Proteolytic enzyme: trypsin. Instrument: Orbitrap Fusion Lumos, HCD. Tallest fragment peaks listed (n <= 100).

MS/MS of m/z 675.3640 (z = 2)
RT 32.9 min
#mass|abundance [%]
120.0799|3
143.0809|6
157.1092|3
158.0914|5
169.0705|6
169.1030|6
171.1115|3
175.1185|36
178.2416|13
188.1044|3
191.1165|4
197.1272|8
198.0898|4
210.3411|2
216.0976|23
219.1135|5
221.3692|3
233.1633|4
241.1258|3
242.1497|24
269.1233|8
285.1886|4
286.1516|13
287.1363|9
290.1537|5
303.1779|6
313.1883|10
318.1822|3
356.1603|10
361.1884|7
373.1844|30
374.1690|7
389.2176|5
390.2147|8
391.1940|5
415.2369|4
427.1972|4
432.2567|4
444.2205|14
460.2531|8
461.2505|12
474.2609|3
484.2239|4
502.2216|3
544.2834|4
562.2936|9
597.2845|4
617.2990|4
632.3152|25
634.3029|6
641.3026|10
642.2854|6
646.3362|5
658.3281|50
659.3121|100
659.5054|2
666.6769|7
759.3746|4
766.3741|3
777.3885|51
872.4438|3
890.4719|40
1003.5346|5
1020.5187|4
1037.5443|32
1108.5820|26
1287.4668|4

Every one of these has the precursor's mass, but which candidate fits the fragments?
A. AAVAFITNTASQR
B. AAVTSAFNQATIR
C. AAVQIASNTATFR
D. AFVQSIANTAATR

Answer: A, AAVAFITNTASQR. Looking at matched b and y ions, we get 13 for A, 4 for B, 4 for C and 4 for D.

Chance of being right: 99%
Fragment assignments:
y1 175.1185
y2 303.1779
y3 390.2147
y4 461.2505
y5 562.2936
y7 777.3885
y8 890.4719
y9 1037.5443
y10 1108.5820
b2 143.0809
b3 242.1497
b4 313.1883
b5 460.2531
y1-18 157.1092
y1-17 158.0914
y2-17 286.1516
y3-17 373.1844
y4-17 444.2205
y5-18 544.2834
y6-18 658.3281
y6-17 659.3121
y7-18 759.3746
y9-17 1020.5187
b9-17 872.4438
int AV 171.1115
int TN-28 188.1044
int AF-28 191.1165
int TN-18 198.0898
int TN 216.0976
int AF 219.1135
int NTA-18 269.1233
int NTA 287.1363
int VAF 318.1822
int NTAS 374.1690
int AVAF 389.2176
imm F 120.0799